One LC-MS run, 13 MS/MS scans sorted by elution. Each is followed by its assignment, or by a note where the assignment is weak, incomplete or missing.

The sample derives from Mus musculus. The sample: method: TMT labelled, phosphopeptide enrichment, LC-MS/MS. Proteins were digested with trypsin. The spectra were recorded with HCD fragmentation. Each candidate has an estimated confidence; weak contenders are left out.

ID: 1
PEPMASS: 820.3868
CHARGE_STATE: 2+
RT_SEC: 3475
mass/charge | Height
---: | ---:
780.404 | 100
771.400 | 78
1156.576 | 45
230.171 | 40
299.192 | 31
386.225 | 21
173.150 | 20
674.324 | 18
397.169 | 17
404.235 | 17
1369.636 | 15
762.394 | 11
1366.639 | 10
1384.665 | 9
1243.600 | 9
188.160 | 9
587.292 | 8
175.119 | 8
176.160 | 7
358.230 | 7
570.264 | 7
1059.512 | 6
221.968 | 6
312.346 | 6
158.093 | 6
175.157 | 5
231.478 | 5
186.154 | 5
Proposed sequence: (+229.16)-S(+79.97)SPGSVAASPSGGGGR
Probability: 90%
Calculated monoisotopic mass: 1638.7566 Da
Precursor mass error: +1.5 ppm
Intensity explained: 50%
Bonds covered: 6 of 15
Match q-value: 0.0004
Source protein: Oxysterol-binding protein-related protein 10 (Osbpl10, S4R1M9)
Order not shown by the fragments: G4-A8, P10-G15
Peak labels: y1 175.12; y7 587.29; y8 674.32; y13 1059.51; y14 1156.58; y15 1243.60; b1 397.17; y1-NH3 158.09; y7-NH3 570.26; b2-H3PO4 386.23; parent-H3PO4(2+) 771.40; tag ion 230.17

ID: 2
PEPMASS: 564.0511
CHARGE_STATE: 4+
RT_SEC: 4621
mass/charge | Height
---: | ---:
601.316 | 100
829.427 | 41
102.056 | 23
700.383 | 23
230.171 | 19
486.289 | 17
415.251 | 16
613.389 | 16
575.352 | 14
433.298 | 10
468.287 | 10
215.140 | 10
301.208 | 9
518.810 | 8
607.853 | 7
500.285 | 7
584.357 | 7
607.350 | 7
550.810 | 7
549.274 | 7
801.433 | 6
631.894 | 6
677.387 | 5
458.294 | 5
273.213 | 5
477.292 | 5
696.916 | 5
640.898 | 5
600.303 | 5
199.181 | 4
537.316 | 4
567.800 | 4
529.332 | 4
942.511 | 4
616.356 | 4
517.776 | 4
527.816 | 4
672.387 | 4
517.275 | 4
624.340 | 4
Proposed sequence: (+229.16)-ANADVEIITPRS(+79.97)PM(+15.99)GK(+229.16)
Probability: 98%
Calculated monoisotopic mass: 2252.1642 Da
Precursor mass error: +4.9 ppm
Intensity explained: 80%
Bonds covered: 10 of 15
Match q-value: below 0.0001
Source protein: Phospholipid phosphatase-related protein type 4 (Plppr4, Q7TME0)
Order not shown by the fragments: I8-T9, P10-S12, P13-M14, G15-K16
Peak labels: y2 433.30; y4 677.39; y7(2+) 549.27; b1 301.21; b2 415.25; b3 486.29; b4 601.32; b5 700.38; b6 829.43; b7 942.51; y4-CH4SO 613.39; y7-H3PO4(2+) 500.29; y7-CH4SO(2+) 517.28; y8-H3PO4(2+) 550.81; y9-H3PO4(2+) 607.35; a1 273.21; a3 458.29; a5 672.39; a6 801.43; internal IT 215.14; imm. E 102.06; tag ion 230.17; y7-CH4SO(2+) 13C 517.78; y9-H3PO4(2+) 13C 607.85

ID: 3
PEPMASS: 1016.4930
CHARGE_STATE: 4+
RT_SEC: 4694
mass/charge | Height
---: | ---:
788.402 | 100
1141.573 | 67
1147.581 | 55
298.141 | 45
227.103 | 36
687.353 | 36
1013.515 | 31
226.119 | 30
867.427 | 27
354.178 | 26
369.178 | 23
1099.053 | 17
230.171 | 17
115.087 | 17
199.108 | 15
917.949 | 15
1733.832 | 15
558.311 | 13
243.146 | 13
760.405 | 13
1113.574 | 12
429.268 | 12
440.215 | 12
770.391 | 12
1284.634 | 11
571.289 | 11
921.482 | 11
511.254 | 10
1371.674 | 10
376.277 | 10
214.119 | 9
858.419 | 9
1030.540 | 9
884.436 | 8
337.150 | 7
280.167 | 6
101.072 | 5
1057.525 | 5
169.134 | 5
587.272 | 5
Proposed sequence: (+229.16)-AQEETPQQPEAAAAVTT(+79.97)PVTPAGHSHPETNSNEK(+229.16)
Probability: 80%
Next best: (+229.16)-AQEETPQQPEAAAAVTTPVT(+79.97)PAGHSHPETNSNEK(+229.16) [5%]; (+229.16)-AQEETPQQPEAAAAVT(+79.97)TPVTPAGHSHPETNSNEK(+229.16) [5%]
The peaks do not settle the modification site.
Source protein: Band 4.1-like protein 1 (Epb41l1, Q9Z2H5)
Peak labels (best match): y1 376.28; y6 921.48; y8 1147.58; y9 1284.63; y10 1371.67; y14 1733.83; y14(2+) 867.43; y15(2+) 917.95; b2 429.27; b3 558.31; b4 687.35; b5 788.40; b7 1013.52; b8 1141.57; y14-H2O(2+) 858.42; y18-H3PO4(2+) 1057.53; b5-H2O 770.39; a5 760.41; a8 1113.57; internal TP 199.11; internal AAA 214.12; internal PQ 226.12; internal PE 227.10; internal PEA 298.14; internal PQQ 354.18; internal PEAA 369.18; internal PEAAA 440.22; internal PEAAAA 511.25; internal PAGHSH 587.27; imm. Q 101.07; tag ion 230.17

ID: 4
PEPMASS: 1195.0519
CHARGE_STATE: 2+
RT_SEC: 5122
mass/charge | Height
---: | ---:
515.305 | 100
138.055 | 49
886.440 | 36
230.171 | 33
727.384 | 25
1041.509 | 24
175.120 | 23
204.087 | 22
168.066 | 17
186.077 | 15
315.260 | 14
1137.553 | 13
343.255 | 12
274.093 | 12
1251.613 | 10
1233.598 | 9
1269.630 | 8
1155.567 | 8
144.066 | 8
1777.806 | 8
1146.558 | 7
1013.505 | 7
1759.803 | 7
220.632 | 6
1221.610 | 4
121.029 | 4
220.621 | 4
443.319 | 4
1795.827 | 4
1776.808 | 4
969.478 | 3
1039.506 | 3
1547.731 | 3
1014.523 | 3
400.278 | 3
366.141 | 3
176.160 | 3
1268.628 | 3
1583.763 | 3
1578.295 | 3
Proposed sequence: (+229.16)-LGDPDGAGEPPST(+79.97)PSGLGAGGDR
Probability: 85%
Next best: (+229.16)-LGDPDGAGEPPS(+79.97)TPSGLGAGGDR [5%]
The peaks do not settle the modification site.
Calculated monoisotopic mass: 2388.0798 Da
Precursor mass error: +4.0 ppm
Intensity explained: 52%
Bonds covered: 7 of 22
Source protein: Dystrophia myotonica WD repeat-containing protein (Dmwd, Q08274)
Order not shown by the fragments: P4-D5, G6-E9, P10-T13, P14-D22
Peak labels (best match): y1 175.12; y10 886.44; b1 343.26; b2 400.28; b3 515.31; b5 727.38; b9 1041.51; y11-H3PO4 969.48; y20-H3PO4 1776.81; a1 315.26; tag ion 230.17

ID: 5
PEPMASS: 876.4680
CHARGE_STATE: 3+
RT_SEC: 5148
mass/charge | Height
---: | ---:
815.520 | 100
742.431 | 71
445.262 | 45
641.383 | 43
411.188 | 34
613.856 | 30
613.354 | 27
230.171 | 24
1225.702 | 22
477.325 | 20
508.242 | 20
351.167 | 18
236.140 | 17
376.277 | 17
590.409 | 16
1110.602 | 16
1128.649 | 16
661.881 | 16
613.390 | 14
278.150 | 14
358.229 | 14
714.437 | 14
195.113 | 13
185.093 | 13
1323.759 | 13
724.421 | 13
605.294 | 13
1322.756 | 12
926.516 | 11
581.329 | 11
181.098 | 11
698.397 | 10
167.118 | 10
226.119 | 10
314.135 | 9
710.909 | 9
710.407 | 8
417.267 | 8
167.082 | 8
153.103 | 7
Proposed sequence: (+229.16)-GASPVTPSTT(+79.97)PPPPTDPQLTK(+229.16)
Probability: 65%
Next best: (+229.16)-GASPVTPST(+79.97)TPPPPTDPQLTK(+229.16) [30%]
The peaks do not settle the modification site.
Source protein: Centrosomal protein of 170 kDa protein B (Cep170b, Q80U49)
Peak labels (best match): y1 376.28; y2 477.33; y3 590.41; y5 815.52; y8 1128.65; y9 1225.70; y9(2+) 613.35; y10 1322.76; y10(2+) 661.88; y11(2+) 710.41; b2 358.23; b3 445.26; b5 641.38; b6 742.43; b8 926.52; b6-H2O 724.42; b10-H3PO4 1110.60; a3 417.27; a5 613.39; a6 714.44; internal SP-H2O 167.08; internal PP-CO 167.12; internal SP 185.09; internal PP 195.11; internal PQ 226.12; internal PTD 314.14; internal PPTD 411.19; internal PPPTD 508.24; internal PPPPTD 605.29; tag ion 230.17; y9(2+) 13C 613.86; y11(2+) 13C 710.91; y10 13C 1323.76

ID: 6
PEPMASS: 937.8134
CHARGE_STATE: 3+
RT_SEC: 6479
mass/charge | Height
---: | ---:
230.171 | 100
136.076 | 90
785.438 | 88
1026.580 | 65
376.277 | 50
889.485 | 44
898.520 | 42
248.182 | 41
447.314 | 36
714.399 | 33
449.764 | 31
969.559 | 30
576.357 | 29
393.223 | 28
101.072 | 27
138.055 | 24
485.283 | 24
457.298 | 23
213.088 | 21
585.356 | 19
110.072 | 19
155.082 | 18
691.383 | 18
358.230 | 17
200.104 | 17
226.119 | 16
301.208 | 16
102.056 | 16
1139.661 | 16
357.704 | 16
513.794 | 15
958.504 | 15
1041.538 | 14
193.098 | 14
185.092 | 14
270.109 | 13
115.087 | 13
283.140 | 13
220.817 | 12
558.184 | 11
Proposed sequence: (+229.16)-QVQEAIAGISSAAQATS(+79.97)PTDEAK(+229.16)
Probability: 90%
Calculated monoisotopic mass: 2810.4105 Da
Precursor mass error: +2.8 ppm
Intensity explained: 60%
Bonds covered: 14 of 22
Source protein: Catenin alpha-2 (Ctnna2, Q61301)
Order not shown by the fragments: S10-S17, P18-T19
Peak labels: y1 376.28; y2 447.31; y3 576.36; y4 691.38; y6 889.49; b1 358.23; b2 457.30; b3 585.36; b4 714.40; b5 785.44; b6 898.52; b7 969.56; b8 1026.58; b9 1139.66; y7-H3PO4 958.50; internal AQ 200.10; imm. Q 101.07; imm. E 102.06; tag ion 230.17

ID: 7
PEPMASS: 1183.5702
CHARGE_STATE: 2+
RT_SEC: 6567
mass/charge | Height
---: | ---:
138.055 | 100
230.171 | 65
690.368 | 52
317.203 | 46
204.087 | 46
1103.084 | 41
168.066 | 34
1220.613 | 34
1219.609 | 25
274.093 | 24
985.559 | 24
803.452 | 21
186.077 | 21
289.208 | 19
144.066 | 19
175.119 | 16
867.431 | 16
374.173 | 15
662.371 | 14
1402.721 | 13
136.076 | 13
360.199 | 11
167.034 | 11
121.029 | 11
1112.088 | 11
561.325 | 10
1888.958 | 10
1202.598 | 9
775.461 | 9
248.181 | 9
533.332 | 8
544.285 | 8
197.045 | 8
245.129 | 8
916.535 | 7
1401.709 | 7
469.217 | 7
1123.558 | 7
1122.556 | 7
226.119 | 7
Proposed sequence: (+229.16)-SPFEIIS(+79.97)PPASPPEM(+15.99)TGQR
Probability: 75%
Next best: (+229.16)-SPFEIISPPAS(+79.97)PPEM(+15.99)TGQR [10%]
The peaks do not settle the modification site.
Source protein: Microtubule-associated protein 1A (Map1a, Q9QYR6)
Peak labels (best match): y1 175.12; y3 360.20; b1 317.20; b3 561.33; b4 690.37; b5 803.45; b6 916.54; y5-CH4SO 544.29; y8-CH4SO 867.43; y11-CH4SO 1122.56; y12-CH4SO 1219.61; b7-H3PO4 985.56; a1 289.21; a3 533.33; a4 662.37; a5 775.46; internal PFE 374.17; tag ion 230.17; y11-CH4SO 13C 1123.56; y12-CH4SO 13C 1220.61

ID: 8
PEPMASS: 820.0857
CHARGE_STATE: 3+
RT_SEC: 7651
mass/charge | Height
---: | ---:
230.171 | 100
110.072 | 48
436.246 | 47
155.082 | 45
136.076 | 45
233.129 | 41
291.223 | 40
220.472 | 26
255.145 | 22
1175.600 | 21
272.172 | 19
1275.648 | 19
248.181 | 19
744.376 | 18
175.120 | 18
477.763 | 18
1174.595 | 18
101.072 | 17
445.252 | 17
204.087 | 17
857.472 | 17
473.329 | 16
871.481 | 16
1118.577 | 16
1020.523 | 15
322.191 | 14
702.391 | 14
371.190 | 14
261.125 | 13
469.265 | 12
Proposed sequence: (+229.16)-RTSS(+79.97)LDTITGPYLTGQWPR
Probability: 50%
Next best: (+229.16)-RTS(+79.97)SLDTITGPYLTGQWPR [30%]; (+229.16)-RT(+79.97)SSLDTITGPYLTGQWPR [20%]
The peaks do not settle the modification site.
Source protein: Glucocorticoid-induced transcript 1 protein (Glcci1, Q8K3I9)
Peak labels (best match): y1 175.12; y2 272.17; y6 744.38; y7 857.47; y8 1020.52; y10 1174.60; y11 1275.65; y2-NH3 255.15; b4-H3PO4(2+) 322.19; b6-H3PO4 871.48; b6-H3PO4(2+) 436.25; imm. Q 101.07; imm. Y 136.08; tag ion 230.17; y10 13C 1175.60

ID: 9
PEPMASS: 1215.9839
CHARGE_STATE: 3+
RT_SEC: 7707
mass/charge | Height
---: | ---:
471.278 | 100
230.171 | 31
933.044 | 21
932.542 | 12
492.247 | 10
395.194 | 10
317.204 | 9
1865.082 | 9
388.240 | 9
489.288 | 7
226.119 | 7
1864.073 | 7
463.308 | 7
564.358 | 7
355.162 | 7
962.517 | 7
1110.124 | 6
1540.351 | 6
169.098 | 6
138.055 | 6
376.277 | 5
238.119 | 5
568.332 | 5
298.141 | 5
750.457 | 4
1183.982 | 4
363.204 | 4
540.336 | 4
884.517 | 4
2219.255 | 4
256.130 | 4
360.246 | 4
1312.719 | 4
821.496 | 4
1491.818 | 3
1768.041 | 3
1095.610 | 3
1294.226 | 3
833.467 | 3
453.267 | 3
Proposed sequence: (+229.16)-SAT(+79.97)PPPAEPASLPQEPPK(+229.16)AFSWASVTSK(+229.16)
Probability: 85%
Calculated monoisotopic mass: 3644.9100 Da
Precursor mass error: +5.4 ppm
Intensity explained: 84%
Bonds covered: 9 of 27
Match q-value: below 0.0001
Source protein: Ras GTPase-activating protein-binding protein 2 (G3bp2, P97379)
Order not shown by the fragments: T3-E15, P16-K18, A19-W22, S24-V25
Peak labels: y1 376.28; y2 463.31; y3 564.36; y5 750.46; y6 821.50; y10 1312.72; y13 1864.07; y13(2+) 932.54; b1 317.20; b2 388.24; b3-H3PO4 471.28; b4-H3PO4 568.33; b7-H3PO4 833.47; b8-H3PO4 962.52; a2 360.25; internal PA 169.10; internal PQ 226.12; internal PAS-H2O 238.12; internal PAS 256.13; internal PAE 298.14; internal PQE 355.16; internal PPPA 363.20; internal PPAE 395.19; internal PPPAE 492.25; tag ion 230.17; y13(2+) 13C 933.04; y13 13C 1865.08

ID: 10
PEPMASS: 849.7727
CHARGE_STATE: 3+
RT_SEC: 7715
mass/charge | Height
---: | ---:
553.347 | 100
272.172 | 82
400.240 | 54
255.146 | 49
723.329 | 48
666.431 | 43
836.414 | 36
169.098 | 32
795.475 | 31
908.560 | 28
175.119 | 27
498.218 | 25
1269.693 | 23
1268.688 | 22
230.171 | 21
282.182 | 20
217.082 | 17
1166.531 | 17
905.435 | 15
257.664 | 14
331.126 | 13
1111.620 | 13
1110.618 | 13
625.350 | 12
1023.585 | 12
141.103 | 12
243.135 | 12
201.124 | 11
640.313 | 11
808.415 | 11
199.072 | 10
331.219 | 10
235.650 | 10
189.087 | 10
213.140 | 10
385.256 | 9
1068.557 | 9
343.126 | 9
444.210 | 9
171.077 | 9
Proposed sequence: (+229.16)-TS(+79.97)PQLSENLGTSDLELPAIPR
Probability: 99%
Calculated monoisotopic mass: 2546.2832 Da
Precursor mass error: +5.1 ppm
Intensity explained: 94%
Bonds covered: 15 of 20
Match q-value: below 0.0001
Source protein: Rho GTPase-activating protein 21 (Arhgap21, Q6DFV3)
Order not shown by the fragments: P3-Q4, S6-N8, G10-T11, P17-A18
Peak labels: y1 175.12; y2 272.17; y3 385.26; y5 553.35; y6 666.43; y7 795.48; y8 908.56; y9 1023.59; y10 1110.62; y12 1268.69; b1 331.22; b2 498.22; b4 723.33; b5 836.41; b8 1166.53; y2-NH3 255.15; b2-H3PO4 400.24; b4-H3PO4 625.35; b6-H2O 905.44; b8-H3PO4 1068.56; a5 808.42; internal PA-CO 141.10; internal PA 169.10; internal TS-H2O 171.08; internal TS 189.09; internal SE-H2O 199.07; internal LS 201.12; internal SE 217.08; internal LE 243.14; internal LPA 282.18; internal SEN 331.13; internal LSEN 444.21; tag ion 230.17; y10 13C 1111.62; y12 13C 1269.69

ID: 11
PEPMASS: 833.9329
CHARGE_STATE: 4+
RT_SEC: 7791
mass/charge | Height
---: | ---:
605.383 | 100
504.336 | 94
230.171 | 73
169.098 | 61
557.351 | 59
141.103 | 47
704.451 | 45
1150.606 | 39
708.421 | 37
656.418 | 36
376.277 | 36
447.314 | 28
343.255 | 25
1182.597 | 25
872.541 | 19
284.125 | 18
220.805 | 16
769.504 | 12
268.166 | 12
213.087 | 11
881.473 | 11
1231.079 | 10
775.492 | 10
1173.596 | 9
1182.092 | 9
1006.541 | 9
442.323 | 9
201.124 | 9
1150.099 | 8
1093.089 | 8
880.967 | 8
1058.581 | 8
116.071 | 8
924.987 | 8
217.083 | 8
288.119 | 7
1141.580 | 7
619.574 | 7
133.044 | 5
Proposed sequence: (+229.16)-LVDVIC(+57.02)EK(+229.16)M(+15.99)S(+79.97)ESLDTADPAVTGAK(+229.16)
Probability: 40%
Next best: (+229.16)-LVDVIC(+57.02)EK(+229.16)M(+15.99)SES(+79.97)LDTADPAVTGAK(+229.16) [35%]; (+229.16)-LVDVIC(+57.02)EK(+229.16)M(+15.99)SESLDT(+79.97)ADPAVTGAK(+229.16) [20%]
The peaks do not settle the modification site.
Source protein: Ras-related protein Rab-3A (Rab3a, P63011)
Peak labels (best match): y1 376.28; y2 447.31; y3 504.34; y4 605.38; y5 704.45; y6 775.49; y7 872.54; b1 343.26; b2 442.32; b3 557.35; b4 656.42; b5 769.50; b7 1058.58; b8(2+) 708.42; b17(2+) 1231.08; b11-H3PO4(2+) 880.97; b17-H3PO4(2+) 1182.09; internal PA-CO 141.10; internal PA 169.10; internal SL 201.12; internal DP 213.09; internal ES 217.08; internal PAV 268.17; internal ADP 284.13; internal DTA 288.12; imm. C(cam) 133.04; tag ion 230.17; b11-H3PO4(2+) 13C 881.47; b17-H3PO4(2+) 13C 1182.60

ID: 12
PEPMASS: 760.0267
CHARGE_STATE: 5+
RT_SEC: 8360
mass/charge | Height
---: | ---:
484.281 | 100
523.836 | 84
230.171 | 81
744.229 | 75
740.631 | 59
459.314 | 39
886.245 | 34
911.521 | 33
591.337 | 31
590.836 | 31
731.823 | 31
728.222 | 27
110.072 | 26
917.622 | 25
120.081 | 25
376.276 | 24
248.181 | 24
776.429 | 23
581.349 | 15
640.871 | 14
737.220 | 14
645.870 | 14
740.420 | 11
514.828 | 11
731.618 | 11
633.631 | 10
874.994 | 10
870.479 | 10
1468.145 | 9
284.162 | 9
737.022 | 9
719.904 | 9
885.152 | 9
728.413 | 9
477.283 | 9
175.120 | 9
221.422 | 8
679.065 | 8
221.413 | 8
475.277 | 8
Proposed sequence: (+229.16)-VTRPNTS(+79.97)PEK(+229.16)PVSVTINFEDEPSK(+229.16)K(+229.16)
Probability: 75%
Next best: (+229.16)-VTRPNT(+79.97)SPEK(+229.16)PVSVTINFEDEPSK(+229.16)K(+229.16) [5%]; (+229.16)-VT(+79.97)RPNTSPEK(+229.16)PVSVTINFEDEPSK(+229.16)K(+229.16) [5%]
The peaks do not settle the modification site.
Source protein: Sodium bicarbonate cotransporter 3 (Slc4a7, Q8BTY2)
Peak labels (best match): y1 376.28; y4 917.62; y4(2+) 459.31; y5(2+) 523.84; y6(2+) 581.35; y7(2+) 645.87; y9(2+) 776.43; y5-H2O(2+) 514.83; b7-H3PO4(2+) 484.28; parent-H3PO4(5+) 740.42; internal PVS 284.16; imm. F 120.08; tag ion 230.17

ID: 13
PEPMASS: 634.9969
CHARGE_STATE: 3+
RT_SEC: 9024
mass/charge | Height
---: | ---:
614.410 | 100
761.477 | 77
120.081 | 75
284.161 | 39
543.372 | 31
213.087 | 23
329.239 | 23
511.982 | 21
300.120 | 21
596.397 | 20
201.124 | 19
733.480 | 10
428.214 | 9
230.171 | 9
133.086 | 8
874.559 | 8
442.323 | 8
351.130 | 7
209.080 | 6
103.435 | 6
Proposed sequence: (+229.16)-VLTAFLPDSSVSGTS(+79.97)L
Probability: 40%
Next best: (+229.16)-VLTAFLPDSSVS(+79.97)GTSL [15%]; (+229.16)-VLTAFLPDSS(+79.97)VSGTSL [15%]; (+229.16)-VLTAFLPDS(+79.97)SVSGTSL [15%]
The peaks do not settle the modification site.
Peak labels (best match): b1 329.24; b2 442.32; b3 543.37; b4 614.41; b5 761.48; b6 874.56; y2-H3PO4 201.12; b4-H2O 596.40; a5 733.48; internal PD 213.09; internal PDS 300.12; imm. F 120.08; tag ion 230.17